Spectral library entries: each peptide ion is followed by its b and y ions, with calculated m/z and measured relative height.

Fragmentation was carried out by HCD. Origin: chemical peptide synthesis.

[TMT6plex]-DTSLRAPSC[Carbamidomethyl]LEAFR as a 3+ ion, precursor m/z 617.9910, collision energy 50
<peaks>
175.119:999 = y1
322.187:100 = y2
345.197:589 = b1
393.224:330 = y3
401.735:160 = b5^2
437.253:60 = b6^2
446.245:320 = b2
485.780:10 = b7^2
522.267:90 = y4
529.296:100 = b8^2
533.277:609 = b3
609.311:90 = b9^2
635.351:70 = y5
646.361:150 = b4
665.853:30 = b10^2
730.374:40 = b11^2
754.388:20 = y13^2
795.382:60 = y6
882.414:110 = y7
979.467:130 = y8
1050.504:60 = y9
</peaks>

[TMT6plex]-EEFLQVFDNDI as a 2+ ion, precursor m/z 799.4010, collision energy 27
<peaks>
247.129:50 = y2
361.172:110 = y3
476.199:80 = y4
623.267:170 = y5
635.324:160 = b3
748.408:320 = b4
876.466:889 = b5
975.535:999 = b6
1122.603:280 = b7
1237.630:140 = b8
</peaks>

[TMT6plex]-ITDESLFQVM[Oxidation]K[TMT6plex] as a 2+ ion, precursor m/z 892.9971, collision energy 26
<peaks>
343.254:619 = b1
376.276:380 = y1
444.302:180 = b2
523.311:280 = y2
559.329:999 = b3
622.380:200 = y3
688.371:420 = b4
750.438:190 = y4
775.404:220 = b5
888.488:420 = b6
897.507:250 = y5
1010.591:110 = y6
1035.556:330 = b7
1097.623:210 = y7
1163.615:410 = b8
1226.665:450 = y8
1262.683:360 = b9
1341.692:110 = y9
1409.718:120 = b10
1442.740:380 = y10
</peaks>

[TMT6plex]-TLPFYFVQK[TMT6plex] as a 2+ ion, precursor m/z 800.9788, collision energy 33
<peaks>
331.218:599 = b1
376.276:280 = y1
444.302:999 = b2
504.334:300 = y2
541.355:20 = b3
579.331:60 = y7^2
603.403:190 = y3
635.873:60 = y8^2
688.423:120 = b4
750.471:220 = y4
851.486:130 = b5
913.534:140 = y5
998.555:110 = b6
1060.603:60 = y6
1097.623:90 = b7
1157.656:749 = y7
1225.682:50 = b8
1270.740:110 = y8
</peaks>

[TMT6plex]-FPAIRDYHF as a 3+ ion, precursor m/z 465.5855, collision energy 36
<peaks>
166.086:110 = y1
303.145:50 = y2
377.239:200 = b1
407.760:50 = b5^2
465.274:999 = b6^2
466.208:10 = y3
474.291:20 = b2
509.759:20 = y8^2
545.328:150 = b3
546.806:210 = b7^2
615.335:60 = b8^2
658.413:40 = b4
921.458:10 = y7
1018.510:40 = y8
1092.604:20 = b7
</peaks>

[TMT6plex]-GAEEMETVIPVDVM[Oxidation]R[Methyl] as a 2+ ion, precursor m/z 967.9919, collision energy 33
<peaks>
189.135:320 = y1
287.192:120 = b1
358.229:180 = b2
435.238:450 = y3
487.271:350 = b3
550.265:20 = y4
616.314:410 = b4
746.387:310 = y6
747.354:240 = b5
859.471:90 = y7
876.397:390 = b6
958.539:70 = y8
977.445:340 = b7
1059.587:70 = y9
1076.513:579 = b8
1188.629:70 = y10
1189.597:999 = b9
1319.670:40 = y11
1385.718:70 = b11
1448.712:30 = y12
1500.745:240 = b12
1599.814:50 = b13
1746.849:20 = b14
</peaks>

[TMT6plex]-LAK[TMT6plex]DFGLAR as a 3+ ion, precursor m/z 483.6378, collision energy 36
<peaks>
175.119:490 = y1
246.156:30 = y2
343.254:120 = b1
359.240:20 = y3
386.278:30 = b3^2
414.291:60 = b2
416.262:80 = y4
443.792:689 = b4^2
517.326:160 = b5^2
518.311:60 = y7^2
545.837:999 = b6^2
553.830:250 = y8^2
563.330:839 = y5
602.379:440 = b7^2
637.897:290 = b8^2
678.357:90 = y6
1035.615:10 = y7
1090.666:30 = b6
1106.652:10 = y8
</peaks>

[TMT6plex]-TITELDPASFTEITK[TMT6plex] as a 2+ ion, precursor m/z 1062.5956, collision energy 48
<peaks>
331.218:999 = b1
376.276:280 = y1
444.302:370 = b2
477.323:250 = y2
545.350:310 = b3
590.407:100 = y3
674.392:370 = b4
719.450:40 = y4
787.476:70 = b5
820.498:30 = y5
902.503:310 = b6
</peaks>

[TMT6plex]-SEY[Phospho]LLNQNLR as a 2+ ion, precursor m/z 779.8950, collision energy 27
<peaks>
175.119:999 = y1
288.203:420 = y2
317.202:430 = b1
402.246:400 = y3
446.245:480 = b2
530.305:220 = y4
644.347:450 = y5
689.274:170 = b3
757.432:430 = y6
802.359:390 = b4
915.443:659 = b5
1029.486:440 = b6
1113.545:310 = y8
1157.544:180 = b7
1271.587:210 = b8
1384.671:220 = b9
</peaks>

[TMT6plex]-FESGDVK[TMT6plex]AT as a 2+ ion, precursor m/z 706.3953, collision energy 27
<peaks>
377.239:230 = b1
506.281:350 = b2
548.361:170 = y3
593.313:100 = b3
611.348:509 = b7^2
646.866:689 = b8^2
647.429:579 = y4
650.335:40 = b4
762.456:50 = y5
765.362:999 = b5
819.477:110 = y6
864.430:120 = b6
906.509:420 = y7
1035.552:290 = y8
</peaks>

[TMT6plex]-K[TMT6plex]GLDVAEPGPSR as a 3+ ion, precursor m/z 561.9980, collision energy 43
<peaks>
175.119:140 = y1
257.143:10 = y5^2
294.218:30 = b1^2
322.728:60 = b2^2
359.204:40 = y3
379.270:40 = b3^2
416.225:60 = y4
436.784:999 = b4^2
486.318:170 = b5^2
513.278:539 = y5
521.837:190 = b6^2
586.358:170 = b7^2
587.428:10 = b1
634.884:20 = b8^2
642.321:20 = y6
644.450:10 = b2
663.395:30 = b9^2
713.358:50 = y7
812.426:110 = y8
872.561:40 = b4
927.453:20 = y9
971.629:10 = b5
1042.666:10 = b6
1097.559:30 = y11
1171.709:10 = b7
</peaks>